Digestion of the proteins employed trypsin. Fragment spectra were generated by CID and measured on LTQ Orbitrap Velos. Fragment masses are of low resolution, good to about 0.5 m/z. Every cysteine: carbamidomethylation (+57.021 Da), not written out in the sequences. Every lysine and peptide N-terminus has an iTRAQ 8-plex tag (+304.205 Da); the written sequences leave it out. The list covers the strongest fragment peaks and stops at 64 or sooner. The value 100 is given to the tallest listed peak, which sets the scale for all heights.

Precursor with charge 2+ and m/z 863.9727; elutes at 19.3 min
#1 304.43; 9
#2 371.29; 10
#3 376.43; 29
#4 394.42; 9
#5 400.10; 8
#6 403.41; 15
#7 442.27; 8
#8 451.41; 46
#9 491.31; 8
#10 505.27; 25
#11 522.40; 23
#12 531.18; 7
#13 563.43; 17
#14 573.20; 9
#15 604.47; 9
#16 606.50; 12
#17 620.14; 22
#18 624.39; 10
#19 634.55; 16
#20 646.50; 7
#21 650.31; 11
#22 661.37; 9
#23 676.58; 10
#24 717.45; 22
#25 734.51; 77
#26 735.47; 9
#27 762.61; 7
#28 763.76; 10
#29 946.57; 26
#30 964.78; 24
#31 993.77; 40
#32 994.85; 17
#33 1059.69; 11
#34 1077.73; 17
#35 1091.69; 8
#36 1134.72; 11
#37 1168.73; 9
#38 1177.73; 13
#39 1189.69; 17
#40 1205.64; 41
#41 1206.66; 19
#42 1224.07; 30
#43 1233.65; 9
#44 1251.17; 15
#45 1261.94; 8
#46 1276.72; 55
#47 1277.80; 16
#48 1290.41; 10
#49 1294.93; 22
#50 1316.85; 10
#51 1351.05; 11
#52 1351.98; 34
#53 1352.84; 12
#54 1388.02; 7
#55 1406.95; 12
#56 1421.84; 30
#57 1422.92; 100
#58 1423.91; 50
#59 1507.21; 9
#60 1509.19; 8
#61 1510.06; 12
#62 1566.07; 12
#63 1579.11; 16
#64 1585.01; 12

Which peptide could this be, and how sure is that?
* AENDETLQAK: confident

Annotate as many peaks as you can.
ion	m/z
b_1	376.43
y_1	451.41
b_2	505.27
y_2	522.40
y_3	650.31
y_9++	676.58
b_4-NH3	717.45
b_4	734.51
b_4 iso1	735.47
y_4	763.76
b_6-H2O	946.57
b_6	964.78
y_6	993.77
y_6 iso1	994.85
b_7-H2O	1059.69
b_7	1077.73
y_7-NH3	1091.69
b_8	1205.64
b_8 iso1	1206.66
b_9	1276.72
b_9 iso1	1277.80
y_9	1351.98
y_9 iso1	1352.84

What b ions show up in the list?
b1, b2, b4, b6, b7, b8 and b9.